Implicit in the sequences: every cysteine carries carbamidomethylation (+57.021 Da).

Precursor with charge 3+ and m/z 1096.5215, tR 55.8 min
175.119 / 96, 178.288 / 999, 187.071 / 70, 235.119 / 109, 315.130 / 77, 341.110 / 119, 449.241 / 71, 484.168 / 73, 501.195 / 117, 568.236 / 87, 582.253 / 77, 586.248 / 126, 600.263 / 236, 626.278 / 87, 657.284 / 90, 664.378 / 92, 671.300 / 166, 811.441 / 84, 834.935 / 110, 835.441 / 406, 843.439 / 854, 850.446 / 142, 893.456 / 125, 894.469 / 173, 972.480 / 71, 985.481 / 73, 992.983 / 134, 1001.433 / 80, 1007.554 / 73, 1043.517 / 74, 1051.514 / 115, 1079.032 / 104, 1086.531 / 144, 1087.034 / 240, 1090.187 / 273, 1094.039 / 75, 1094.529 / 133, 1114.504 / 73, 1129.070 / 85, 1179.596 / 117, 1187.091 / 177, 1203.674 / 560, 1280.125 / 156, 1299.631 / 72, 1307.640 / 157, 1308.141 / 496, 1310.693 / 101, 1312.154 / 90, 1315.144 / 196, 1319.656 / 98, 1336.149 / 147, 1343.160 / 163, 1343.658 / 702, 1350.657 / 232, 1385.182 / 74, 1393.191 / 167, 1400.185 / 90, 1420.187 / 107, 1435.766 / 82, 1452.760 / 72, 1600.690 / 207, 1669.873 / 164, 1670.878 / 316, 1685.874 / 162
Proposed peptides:
1. GDGEQVAGGETVANW(diox)DPHTMPVITEVSGFVR | 35%
Fragment ions: y11 at 1203.674, y15++ at 835.441, y15 isotope at 1670.878, y8 at 894.469, y15 at 1669.873, y17-H2O++ at 992.983, y19++ at 1094.529, b6 at 586.248, b4-H2O at 341.110, y1 at 175.119, y6 at 664.378, b7 at 657.284, b6-H2O at 568.236, y13 at 1435.766, int(GEQ) at 315.130, y9 at 1007.554

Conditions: The sample was sourced from Escherichia coli. Conditions of this sample: fraction: peptide SEC fraction 6. Digestion protease: trypsin. The measurements used Orbitrap Fusion Lumos as the mass spectrometer and HCD for fragmentation.